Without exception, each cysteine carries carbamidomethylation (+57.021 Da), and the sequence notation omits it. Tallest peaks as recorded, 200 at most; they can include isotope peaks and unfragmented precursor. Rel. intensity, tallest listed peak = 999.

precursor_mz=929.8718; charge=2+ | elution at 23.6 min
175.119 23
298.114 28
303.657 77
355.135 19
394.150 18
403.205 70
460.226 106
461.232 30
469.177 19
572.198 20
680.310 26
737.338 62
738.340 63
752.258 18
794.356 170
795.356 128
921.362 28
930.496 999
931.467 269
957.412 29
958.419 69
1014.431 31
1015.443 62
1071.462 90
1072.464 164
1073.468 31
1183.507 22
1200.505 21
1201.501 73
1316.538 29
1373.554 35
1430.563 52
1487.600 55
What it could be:
#1 GGSGGGGGGDEGGYGGGYGGGGGR	highly likely
Formula: C72H103N27O32 | Calculated monoisotopic mass: 1857.7262 Da | Precursor error: +1.5 ppm | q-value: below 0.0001 | Neutral mass: 1857.729 Da | Stretches of unproven order: G1-D10, G17-Y18
Annotation: 175.119 [y1], 298.114 [b5-H2O], 355.135 [b6-H2O], 403.205 [y5], 460.226 [y6], 461.232 [y6 iso1], 469.177 [b8-H2O], 680.310 [y8], 737.338 [y9], 794.356 [y10], 795.356 [y10 iso1], 921.362 [precursor-NH3++], 957.412 [y11], 1014.431 [y12], 1071.462 [y13], 1200.505 [y14]

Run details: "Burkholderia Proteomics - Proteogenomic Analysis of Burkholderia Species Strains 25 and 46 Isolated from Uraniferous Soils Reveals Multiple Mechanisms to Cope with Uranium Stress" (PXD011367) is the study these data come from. Species of origin: Burkholderia sp. H5.7(2011). The sample: strain: SRS-46; genome: SAMN08567954; material: cells; treatment: uranyl nitrate; dose: 1000 µM uranium; time: 1 day; medium: 4 M medium with 0.04% yeast extract. Digestion: trypsin. Acquired on Q Exactive.